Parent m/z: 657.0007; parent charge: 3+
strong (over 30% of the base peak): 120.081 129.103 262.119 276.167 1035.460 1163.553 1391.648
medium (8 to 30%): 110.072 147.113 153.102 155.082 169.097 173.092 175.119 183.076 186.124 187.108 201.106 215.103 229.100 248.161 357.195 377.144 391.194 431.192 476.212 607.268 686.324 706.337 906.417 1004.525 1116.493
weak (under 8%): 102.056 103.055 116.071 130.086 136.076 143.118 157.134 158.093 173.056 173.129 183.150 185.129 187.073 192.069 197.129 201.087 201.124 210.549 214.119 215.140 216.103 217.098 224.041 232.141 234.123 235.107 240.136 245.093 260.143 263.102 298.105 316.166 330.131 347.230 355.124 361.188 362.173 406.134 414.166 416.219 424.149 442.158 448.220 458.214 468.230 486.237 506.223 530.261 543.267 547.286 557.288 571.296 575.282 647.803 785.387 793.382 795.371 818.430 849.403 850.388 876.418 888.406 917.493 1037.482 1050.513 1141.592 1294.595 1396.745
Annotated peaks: no ion series assigned
Proposed sequence: no confident match

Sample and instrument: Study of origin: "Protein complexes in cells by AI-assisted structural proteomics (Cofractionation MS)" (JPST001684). Organism(s): Bacillus subtilis subsp. subtilis str. 168. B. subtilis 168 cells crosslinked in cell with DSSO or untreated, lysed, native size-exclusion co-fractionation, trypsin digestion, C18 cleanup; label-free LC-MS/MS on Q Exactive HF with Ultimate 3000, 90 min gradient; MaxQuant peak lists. Sample details: strain: 168. Digestion of the proteins employed trypsin.